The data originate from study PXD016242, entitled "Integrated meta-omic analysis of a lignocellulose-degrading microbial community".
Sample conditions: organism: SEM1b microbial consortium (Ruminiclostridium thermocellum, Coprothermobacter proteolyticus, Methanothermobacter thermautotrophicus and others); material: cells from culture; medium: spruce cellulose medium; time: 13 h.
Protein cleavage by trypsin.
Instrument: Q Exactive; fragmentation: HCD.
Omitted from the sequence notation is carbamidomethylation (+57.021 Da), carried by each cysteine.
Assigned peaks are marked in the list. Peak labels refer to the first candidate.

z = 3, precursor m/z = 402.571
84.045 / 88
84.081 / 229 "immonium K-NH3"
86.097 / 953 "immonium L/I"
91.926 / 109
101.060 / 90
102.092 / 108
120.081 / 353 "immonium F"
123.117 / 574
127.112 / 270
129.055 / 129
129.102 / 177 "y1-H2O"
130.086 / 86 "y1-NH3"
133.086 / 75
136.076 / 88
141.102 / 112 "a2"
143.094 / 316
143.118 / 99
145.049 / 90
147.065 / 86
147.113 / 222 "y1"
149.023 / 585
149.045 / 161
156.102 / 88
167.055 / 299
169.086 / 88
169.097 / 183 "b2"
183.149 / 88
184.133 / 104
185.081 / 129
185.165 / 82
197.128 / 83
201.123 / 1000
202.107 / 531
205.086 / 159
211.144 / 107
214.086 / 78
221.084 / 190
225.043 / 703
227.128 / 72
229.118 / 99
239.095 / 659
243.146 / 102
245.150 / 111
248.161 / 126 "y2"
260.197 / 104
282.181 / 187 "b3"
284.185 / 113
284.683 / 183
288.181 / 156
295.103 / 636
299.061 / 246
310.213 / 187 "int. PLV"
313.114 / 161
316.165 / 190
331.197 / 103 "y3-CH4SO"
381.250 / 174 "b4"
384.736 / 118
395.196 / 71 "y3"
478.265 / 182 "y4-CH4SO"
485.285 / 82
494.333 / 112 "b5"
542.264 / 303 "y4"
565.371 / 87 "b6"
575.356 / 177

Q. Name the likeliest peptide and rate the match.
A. APLVIAVFM[Oxidation]TK [99%]

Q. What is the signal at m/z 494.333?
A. m/z: 494.333 | Ion: b5 | Description: the first 5 residues (APLVI), charge 1+

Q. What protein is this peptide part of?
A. Nitroreductase (Cthe_3037, A3DJV4, Acetivibrio thermocellus), residues 97 to 107.

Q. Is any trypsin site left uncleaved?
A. Zero.